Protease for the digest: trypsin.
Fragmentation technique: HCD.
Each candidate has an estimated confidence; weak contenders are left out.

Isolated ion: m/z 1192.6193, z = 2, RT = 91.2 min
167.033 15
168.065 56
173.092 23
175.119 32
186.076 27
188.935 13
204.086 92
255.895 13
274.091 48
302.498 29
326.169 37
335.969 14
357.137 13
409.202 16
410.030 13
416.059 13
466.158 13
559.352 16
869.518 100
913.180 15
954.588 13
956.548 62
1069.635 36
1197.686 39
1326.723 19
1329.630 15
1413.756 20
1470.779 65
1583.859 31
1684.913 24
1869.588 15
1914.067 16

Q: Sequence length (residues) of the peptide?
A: 25 residues long.

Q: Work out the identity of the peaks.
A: 175.119 y1; 559.352 y5; 869.518 y9; 956.548 y10; 1069.635 y11; 1197.686 y13; 1326.723 y14; 1413.756 y15; 1470.779 y16; 1583.859 y17; 1684.913 y18; 173.092 b2; 357.137 b4-18; 326.169 int. DPL

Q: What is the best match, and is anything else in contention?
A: TASDPLDTLGSEGALSPGGVASLLR (confidence 99%)

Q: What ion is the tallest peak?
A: The signal at m/z 869.518 corresponds to y9, namely the last 9 residues (PGGVASLLR), charge 1+.